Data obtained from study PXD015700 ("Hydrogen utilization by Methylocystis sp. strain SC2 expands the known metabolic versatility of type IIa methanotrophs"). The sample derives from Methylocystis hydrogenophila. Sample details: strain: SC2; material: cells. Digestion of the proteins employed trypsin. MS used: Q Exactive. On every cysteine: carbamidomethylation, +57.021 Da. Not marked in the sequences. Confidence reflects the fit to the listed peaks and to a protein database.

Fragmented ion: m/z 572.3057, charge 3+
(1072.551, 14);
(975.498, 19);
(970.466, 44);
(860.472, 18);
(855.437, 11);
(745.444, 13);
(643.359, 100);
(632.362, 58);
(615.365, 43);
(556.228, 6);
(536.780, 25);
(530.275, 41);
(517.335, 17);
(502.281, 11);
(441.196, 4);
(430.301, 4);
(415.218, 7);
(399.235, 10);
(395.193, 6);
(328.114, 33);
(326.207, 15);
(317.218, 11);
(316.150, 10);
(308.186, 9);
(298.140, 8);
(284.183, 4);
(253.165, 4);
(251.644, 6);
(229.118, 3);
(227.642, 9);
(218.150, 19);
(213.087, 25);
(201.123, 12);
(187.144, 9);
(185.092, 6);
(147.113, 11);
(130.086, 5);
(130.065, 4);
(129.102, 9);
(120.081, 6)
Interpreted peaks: [(147.113, "y1"), (218.150, "y2"), (317.218, "y3"), (430.301, "y4"), (517.335, "y5"), (632.362, "y6"), (745.444, "y7"), (860.472, "y8"), (975.498, "y9"), (1072.551, "y10"), (536.780, "y10(2+)"), (399.235, "b3"), (530.275, "b4"), (643.359, "b5"), (855.437, "b7"), (970.466, "b8"), (129.102, "y1-H2O"), (130.086, "y1-NH3"), (201.123, "y2-NH3"), (253.165, "b2-NH3"), (502.281, "a4"), (615.365, "a5"), (185.092, "int(PD-CO)"), (213.087, "int(PD)"), (229.118, "int(DI)"), (298.140, "int(IDS-H2O)"), (316.150, "int(IDS)"), (328.114, "int(PDD)"), (415.218, "int(DSLV)"), (441.196, "int(LPDD)"), (556.228, "int(PDDID)")]
Hits:
* LREMLPDDIDSLVAK 0.99
PTMs: none | Calculated monoisotopic mass: 1713.8971 Da | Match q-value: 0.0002 | Measured neutral mass: 1713.895 Da